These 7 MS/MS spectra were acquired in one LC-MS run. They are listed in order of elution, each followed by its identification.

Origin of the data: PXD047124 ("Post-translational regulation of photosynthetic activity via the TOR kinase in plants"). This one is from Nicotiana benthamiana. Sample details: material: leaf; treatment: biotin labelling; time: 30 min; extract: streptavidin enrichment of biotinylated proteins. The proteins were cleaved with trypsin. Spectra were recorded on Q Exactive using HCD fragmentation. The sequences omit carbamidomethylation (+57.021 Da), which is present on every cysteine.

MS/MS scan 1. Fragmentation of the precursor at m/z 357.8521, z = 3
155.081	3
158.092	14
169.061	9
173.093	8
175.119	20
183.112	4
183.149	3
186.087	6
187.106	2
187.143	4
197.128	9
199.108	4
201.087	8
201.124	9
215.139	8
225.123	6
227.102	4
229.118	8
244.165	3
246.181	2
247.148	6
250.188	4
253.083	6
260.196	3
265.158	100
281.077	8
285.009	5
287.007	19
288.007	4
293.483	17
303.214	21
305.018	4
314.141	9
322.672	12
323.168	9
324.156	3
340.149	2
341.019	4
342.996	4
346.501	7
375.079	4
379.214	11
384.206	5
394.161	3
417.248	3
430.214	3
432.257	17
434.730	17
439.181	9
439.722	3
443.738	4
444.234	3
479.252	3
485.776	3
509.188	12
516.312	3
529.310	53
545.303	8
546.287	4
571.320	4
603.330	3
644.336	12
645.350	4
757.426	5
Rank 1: NAELDPEKR, probability 0.99
Mass error: -1.1 ppm | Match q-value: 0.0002
Ions assigned:
  158.092 a2
  169.061 b2-NH3
  173.093 int. AE-CO
  175.119 y1
  186.087 b2
  199.108 int. PE-CO
  201.087 int. AE
  201.124 int. LD-CO
  227.102 int. PE
  229.118 int. LD
  265.158 y4²⁺
  303.214 y2
  322.672 y5²⁺
  379.214 y6²⁺
  432.257 y3
  434.730 y7-H2O²⁺
  443.738 y7²⁺
  479.252 y8²⁺
  529.310 y4
  644.336 y5
  757.426 y6

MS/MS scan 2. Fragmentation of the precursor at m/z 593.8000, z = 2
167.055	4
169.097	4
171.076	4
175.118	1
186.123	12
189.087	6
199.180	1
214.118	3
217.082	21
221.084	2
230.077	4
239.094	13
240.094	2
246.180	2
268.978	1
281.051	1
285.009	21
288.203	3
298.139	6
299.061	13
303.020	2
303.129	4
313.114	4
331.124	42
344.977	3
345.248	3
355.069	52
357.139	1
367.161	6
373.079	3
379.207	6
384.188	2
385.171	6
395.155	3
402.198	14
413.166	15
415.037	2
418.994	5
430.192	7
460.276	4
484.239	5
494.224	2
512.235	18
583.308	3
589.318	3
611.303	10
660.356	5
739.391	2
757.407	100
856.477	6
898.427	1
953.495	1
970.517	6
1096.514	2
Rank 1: TDNVPAEDVVK, probability 0.99
Mass error: -1.9 ppm | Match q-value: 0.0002
Ions assigned:
  169.097 int. PA
  186.123 int. NV-CO
  189.087 a2
  214.118 int. NV
  217.082 b2
  230.077 int. DN
  246.180 y2
  298.139 int. PAE
  303.129 a3
  313.114 b3-H2O
  331.124 b3
  345.248 y3
  379.207 y7²⁺
  402.198 a4
  413.166 b4-NH3
  430.192 b4
  460.276 y4
  512.235 int. PAEDV
  589.318 y5
  611.303 int. PAEDVV
  660.356 y6
  739.391 y7-H2O
  757.407 y7
  856.477 y8
  953.495 y9-NH3
  970.517 y9

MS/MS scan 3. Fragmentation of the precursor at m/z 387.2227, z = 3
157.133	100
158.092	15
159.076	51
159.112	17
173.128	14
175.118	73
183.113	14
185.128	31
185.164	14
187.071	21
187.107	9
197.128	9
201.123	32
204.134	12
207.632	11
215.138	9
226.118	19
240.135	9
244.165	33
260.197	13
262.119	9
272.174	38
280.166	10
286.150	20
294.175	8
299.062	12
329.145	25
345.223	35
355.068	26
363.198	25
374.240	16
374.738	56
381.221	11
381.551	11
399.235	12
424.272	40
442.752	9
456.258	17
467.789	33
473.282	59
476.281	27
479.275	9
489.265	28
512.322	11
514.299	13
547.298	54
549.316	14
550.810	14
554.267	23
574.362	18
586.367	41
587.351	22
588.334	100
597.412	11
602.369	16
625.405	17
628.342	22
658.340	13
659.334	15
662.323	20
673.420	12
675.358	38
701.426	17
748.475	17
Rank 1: RREEILSTR, probability 0.90
Mass error: -0.6 ppm | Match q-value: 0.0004
Ions assigned:
  158.092 y1-NH3
  175.118 y1
  286.150 b4²⁺
  363.198 y3
  381.221 p-H2O³⁺
  381.551 p-NH3³⁺
  399.235 b6²⁺
  442.752 b7²⁺
  476.281 y4
  554.267 b4-NH3

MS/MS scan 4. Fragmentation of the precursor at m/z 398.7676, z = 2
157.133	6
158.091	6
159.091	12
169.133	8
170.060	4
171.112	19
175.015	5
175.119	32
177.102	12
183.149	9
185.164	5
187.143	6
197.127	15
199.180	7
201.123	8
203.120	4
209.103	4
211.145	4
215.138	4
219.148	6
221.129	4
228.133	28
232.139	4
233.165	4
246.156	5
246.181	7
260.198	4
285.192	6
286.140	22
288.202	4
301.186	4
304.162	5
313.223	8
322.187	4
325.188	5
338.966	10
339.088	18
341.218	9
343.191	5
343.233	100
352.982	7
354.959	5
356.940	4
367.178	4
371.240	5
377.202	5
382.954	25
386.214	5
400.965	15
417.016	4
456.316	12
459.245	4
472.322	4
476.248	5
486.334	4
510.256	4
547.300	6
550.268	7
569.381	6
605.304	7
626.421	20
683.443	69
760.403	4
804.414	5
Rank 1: IGGIIPVK, probability 0.99
Mass error: -1.5 ppm | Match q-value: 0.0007
Ions assigned:
  171.112 b2
  228.133 b3
  246.181 y2
  313.223 a4
  341.218 b4
  343.233 y3
  456.316 y4
  626.421 y6
  683.443 y7

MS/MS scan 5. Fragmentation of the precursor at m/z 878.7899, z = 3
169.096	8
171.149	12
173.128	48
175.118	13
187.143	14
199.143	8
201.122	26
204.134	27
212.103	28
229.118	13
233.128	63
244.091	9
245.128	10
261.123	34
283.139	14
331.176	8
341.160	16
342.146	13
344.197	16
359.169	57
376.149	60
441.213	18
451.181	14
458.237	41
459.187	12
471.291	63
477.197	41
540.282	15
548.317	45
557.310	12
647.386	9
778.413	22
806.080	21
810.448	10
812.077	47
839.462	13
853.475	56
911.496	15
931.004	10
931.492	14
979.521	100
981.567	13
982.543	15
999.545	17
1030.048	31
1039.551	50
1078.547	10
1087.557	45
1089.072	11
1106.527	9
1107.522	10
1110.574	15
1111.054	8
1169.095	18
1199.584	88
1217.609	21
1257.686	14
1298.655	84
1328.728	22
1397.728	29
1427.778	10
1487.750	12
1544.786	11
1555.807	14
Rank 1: SLPYDTPGQTFVAFEKPEGVPAVGK, probability 0.99
Mass error: +3.9 ppm | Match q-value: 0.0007
Ions assigned:
  173.128 a2
  201.122 b2
  204.134 y2
  283.139 int. PGQ
  376.149 int. PYD
  471.291 y5
  477.197 int. PYDT
  812.077 y23³⁺
  853.475 y9
  931.004 y18²⁺
  979.521 y19²⁺
  981.567 y10
  1030.048 y20²⁺
  1078.547 y21-H2O²⁺
  1087.557 y21²⁺
  1169.095 y22²⁺
  1217.609 y23²⁺
  1257.686 y12
  1328.728 y13
  1427.778 y14

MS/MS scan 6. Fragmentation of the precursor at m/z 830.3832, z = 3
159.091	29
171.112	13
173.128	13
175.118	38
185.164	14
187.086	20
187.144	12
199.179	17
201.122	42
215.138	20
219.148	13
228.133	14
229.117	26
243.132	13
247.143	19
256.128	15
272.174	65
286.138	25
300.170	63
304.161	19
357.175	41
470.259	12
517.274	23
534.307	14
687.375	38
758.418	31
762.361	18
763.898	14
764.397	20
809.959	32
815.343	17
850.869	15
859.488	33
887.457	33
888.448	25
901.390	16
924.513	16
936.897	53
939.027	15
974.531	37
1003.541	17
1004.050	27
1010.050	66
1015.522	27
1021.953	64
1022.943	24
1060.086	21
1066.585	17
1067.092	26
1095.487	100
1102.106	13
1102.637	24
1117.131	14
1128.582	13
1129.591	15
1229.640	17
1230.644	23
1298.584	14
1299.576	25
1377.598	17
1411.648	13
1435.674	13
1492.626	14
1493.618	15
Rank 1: IWFGIATAHDFESHDDITEER, probability 0.99
Mass error: -0.7 ppm | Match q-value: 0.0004
Ions assigned:
  159.091 imm(W)
  175.118 y1
  272.174 a2
  300.170 b2
  304.161 y2
  762.361 y6
  815.343 y13²⁺
  850.869 y14²⁺
  901.390 y15²⁺
  936.897 y16²⁺
  1021.953 y18²⁺
  1095.487 y19²⁺
  1377.598 y11
  1492.626 y12
  1493.618 y12 13C

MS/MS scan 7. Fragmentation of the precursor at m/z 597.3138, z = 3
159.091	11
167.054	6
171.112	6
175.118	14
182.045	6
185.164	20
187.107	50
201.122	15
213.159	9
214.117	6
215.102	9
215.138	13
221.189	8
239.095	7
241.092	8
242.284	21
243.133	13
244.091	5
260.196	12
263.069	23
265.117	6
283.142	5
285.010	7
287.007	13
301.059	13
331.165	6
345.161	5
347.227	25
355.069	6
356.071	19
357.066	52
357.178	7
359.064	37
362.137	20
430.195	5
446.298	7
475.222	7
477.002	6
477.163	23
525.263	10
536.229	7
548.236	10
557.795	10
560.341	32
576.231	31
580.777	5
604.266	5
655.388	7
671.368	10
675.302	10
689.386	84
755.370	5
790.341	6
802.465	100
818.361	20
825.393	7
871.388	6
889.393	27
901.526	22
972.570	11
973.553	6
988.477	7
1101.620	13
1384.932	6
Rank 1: DVDM[+15.9949]VIEAVIENVSLK, probability 0.99
Mass error: +0.9 ppm | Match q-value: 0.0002
Ions assigned:
  171.112 int. AV
  185.164 int. VI-CO
  187.107 a2
  201.122 int. SL
  213.159 int. VI
  214.117 int. NV
  215.102 b2
  215.138 y4-NH3²⁺
  243.133 int. IE
  244.091 int. EN
  260.196 y2
  263.069 int. DM[+15.9949]
  347.227 y3
  357.178 int. IEN
  362.137 int. VDM[+15.9949]
  430.195 int. ENVS
  446.298 y4
  475.222 int. DM[+15.9949]VI
  477.163 b4
  548.236 a5
  560.341 y5
  576.231 b5
  671.368 y6-H2O
  689.386 y6
  802.465 y7
  818.361 b7
  825.393 b8-CH4SO
  871.388 b8-H2O
  889.393 b8
  901.526 y8
  972.570 y9
  988.477 b9
  1101.620 y10